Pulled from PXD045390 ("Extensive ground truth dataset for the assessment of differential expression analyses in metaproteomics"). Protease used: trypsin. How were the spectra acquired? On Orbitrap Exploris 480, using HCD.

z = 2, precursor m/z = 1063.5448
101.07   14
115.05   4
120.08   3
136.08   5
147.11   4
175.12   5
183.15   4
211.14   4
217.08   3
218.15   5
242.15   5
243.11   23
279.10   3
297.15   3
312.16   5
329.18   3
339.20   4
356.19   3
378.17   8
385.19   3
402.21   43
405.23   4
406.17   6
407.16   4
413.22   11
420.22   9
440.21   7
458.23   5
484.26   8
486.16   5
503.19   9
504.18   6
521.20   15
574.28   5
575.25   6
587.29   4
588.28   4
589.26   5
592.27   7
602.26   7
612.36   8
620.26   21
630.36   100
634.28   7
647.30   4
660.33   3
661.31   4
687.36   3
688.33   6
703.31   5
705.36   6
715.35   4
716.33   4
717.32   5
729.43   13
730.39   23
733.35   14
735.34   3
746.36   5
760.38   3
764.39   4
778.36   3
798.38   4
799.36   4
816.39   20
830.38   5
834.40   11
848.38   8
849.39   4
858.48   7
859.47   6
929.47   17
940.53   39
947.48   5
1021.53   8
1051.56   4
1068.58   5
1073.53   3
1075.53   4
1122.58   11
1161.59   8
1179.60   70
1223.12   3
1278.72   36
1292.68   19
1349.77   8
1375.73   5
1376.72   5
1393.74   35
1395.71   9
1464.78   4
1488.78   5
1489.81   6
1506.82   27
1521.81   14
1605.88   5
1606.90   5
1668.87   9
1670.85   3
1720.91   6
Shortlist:
1. ESLQFGDAPLQPLPLDMVR (prob. 55%)
2. ESLQFGADPLQPLPLDMVR (prob. 45%)
The peaks leave doubt about the order of one residue pair.
Measured neutral mass: 2125.075 Da
Fragment ions for the leading candidate:
| m/z | ion |
|---|---|
| 175.12 | y1 |
| 405.23 | y3 |
| 730.39 | y6 |
| 940.53 | y8 |
| 1068.58 | y9 |
| 1278.72 | y11 |
| 1464.78 | y13 |
| 1521.81 | y14 |
| 1668.87 | y15 |
| 217.08 | b2 |
| 458.23 | b4 |
| 848.38 | b8 |
| 1051.56 | y9-NH3 |
| 312.16 | b3-H2O |
| 440.21 | b4-H2O |
| 587.29 | b5-H2O |
| 830.38 | b8-H2O |
| 101.07 | imm(Q) |
| 120.08 | imm(F) |